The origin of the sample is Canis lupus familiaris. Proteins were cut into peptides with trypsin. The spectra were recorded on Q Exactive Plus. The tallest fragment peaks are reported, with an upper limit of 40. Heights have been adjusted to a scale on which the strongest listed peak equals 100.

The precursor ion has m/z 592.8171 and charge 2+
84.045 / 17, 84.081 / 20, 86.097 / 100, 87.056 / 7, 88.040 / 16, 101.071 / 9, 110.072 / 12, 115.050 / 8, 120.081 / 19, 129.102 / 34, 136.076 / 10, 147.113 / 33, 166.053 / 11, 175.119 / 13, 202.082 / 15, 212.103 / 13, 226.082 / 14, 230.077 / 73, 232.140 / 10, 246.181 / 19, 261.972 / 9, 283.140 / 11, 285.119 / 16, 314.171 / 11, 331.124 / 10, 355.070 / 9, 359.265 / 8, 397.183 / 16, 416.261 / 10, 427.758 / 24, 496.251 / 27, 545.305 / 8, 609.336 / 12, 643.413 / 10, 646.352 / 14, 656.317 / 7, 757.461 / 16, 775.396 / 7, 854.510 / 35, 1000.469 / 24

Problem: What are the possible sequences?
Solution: DNTPNANVIVK
Match confidence: 99%

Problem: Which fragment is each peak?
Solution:
86.10 imm. L/I
230.08 b2
854.51 y8
129.10 y1-H2O
147.11 y1
496.25 int(PNANV)
427.76 y8²⁺
84.08 imm. K-NH3
246.18 y2
88.04 a1
397.18 int(PNAN)
757.46 y7
202.08 a2
212.10 int(PN)
609.34 int(PNANVI)
283.14 int(PNA)
643.41 y6
331.12 b3
359.27 y3
87.06 imm. N